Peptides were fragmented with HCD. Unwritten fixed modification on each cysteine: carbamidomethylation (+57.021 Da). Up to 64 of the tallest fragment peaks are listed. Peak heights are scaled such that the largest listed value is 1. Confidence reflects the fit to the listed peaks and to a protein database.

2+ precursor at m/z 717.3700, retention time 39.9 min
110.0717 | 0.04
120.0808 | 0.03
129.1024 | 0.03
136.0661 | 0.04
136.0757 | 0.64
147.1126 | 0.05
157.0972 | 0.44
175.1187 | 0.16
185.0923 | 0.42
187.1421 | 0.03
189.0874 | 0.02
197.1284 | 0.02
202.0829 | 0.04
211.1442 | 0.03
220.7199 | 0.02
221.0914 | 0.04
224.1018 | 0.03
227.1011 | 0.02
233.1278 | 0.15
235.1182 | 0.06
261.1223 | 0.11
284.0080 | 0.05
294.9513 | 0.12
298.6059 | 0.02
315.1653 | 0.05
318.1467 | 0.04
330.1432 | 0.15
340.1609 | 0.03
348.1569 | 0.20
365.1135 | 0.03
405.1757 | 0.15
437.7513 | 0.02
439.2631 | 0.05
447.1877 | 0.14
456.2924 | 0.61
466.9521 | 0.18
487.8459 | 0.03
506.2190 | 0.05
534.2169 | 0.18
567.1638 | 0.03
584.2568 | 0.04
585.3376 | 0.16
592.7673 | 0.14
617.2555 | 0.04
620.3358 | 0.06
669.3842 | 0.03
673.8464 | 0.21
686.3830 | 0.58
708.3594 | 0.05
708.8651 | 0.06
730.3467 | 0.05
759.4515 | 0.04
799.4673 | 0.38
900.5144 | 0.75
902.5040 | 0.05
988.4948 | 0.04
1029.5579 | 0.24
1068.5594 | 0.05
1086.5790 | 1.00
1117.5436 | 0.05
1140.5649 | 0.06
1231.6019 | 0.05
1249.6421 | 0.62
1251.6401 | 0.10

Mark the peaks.
175.12 → y1+
456.29 → y4+
585.34 → y5+
686.38 → y6+
799.47 → y7+
900.51 → y8+
1029.56 → y9+
1086.58 → y10+
1249.64 → y11+
673.85 → y12++
185.09 → b2+
348.16 → b3+
405.18 → b4+
534.22 → b5+
439.26 → y4-NH3+
1068.56 → y10-H2O+
330.14 → b3-H2O+
617.26 → b6-H2O+
730.35 → b7-H2O+
157.10 → a2+
708.36 → p-H2O++
211.14 → int(PL)
221.09 → int(YG)
227.10 → int(EP)
233.13 → int(PY-CO)
261.12 → int(PY)
318.15 → int(PYG)
447.19 → int(PYGE)
136.08 → imm. Y
708.87 → p-H2O++ 13C

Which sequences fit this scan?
{"SPYGETLTEPLAR": "near certain, 99%"}

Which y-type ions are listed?
y1, y4, y5, y6, y7, y8, y9, y10, y11 and y12.

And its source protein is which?
SH2 domain-containing protein 2A (SH2D2A, Q9NP31), residues 176 to 188.

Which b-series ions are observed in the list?
b2, b3, b4 and b5.

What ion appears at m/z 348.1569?
Peak at m/z 348.1569, assigned b3+: the first 3 residues (SPY), charge 1+.